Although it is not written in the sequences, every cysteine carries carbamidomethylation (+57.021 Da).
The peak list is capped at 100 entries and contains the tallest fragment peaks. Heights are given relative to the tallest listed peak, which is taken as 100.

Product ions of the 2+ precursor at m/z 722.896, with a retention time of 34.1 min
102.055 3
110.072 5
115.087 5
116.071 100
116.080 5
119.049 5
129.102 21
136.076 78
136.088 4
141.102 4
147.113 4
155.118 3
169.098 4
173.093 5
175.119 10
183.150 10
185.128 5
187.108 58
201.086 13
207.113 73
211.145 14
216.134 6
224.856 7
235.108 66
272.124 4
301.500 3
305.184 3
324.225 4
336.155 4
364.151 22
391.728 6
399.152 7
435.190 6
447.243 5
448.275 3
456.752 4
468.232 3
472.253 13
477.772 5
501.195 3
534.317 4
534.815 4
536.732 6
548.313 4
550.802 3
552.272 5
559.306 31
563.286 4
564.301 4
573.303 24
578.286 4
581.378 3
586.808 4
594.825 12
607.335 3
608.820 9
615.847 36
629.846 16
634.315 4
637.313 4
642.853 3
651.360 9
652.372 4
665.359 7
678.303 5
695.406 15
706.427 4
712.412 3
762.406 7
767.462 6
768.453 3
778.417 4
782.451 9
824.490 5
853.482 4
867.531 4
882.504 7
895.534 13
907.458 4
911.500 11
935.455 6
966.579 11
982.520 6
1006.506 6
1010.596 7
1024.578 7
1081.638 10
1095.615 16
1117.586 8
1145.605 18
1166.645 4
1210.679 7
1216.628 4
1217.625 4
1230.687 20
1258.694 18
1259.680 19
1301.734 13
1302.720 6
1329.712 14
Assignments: imm E 102.055 | y(1) 116.071 | imm Y 136.076 | y(2)-18 169.098 | int AE-28 173.093 | int PL-28 183.150 | int IA 185.128 | y(2) 187.108 | int AE 201.086 | a(2) 207.113 | int PL 211.145 | b(2) 235.108 | int AEA 272.124 | a(3) 336.155 | b(3) 364.151 | b(4) 435.190 | b(8)(2+) 468.232 | b(5) 563.286 | b(10)-18(2+) 564.301 | b(10)(2+) 573.303 | b(11)(2+) 629.846 | b(12)(2+) 665.359 | b(6) 678.303 | y(7) 767.462 | y(8) 882.504 | a(8) 907.458 | b(8) 935.455 | y(9) 1010.596 | y(10) 1081.638 | b(10) 1145.605 | y(11) 1210.679 | a(11) 1230.687 | b(11) 1258.694 | b(12) 1329.712
Likeliest peptide: YAEAKDRTPLIAP, confident
Modifications: none
Elemental formula: C65H105N17O20
Calculated mass: 1443.7722 Da
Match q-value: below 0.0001
Observed mass: 1443.777 Da
Order taken from the database: Y1-A2, R7-T8, P9-L10

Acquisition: The sample material stems from Streptomyces peucetius subsp. caesius. Cleavage enzyme: trypsin. Fragmentation: HCD; instrument: Q Exactive HF.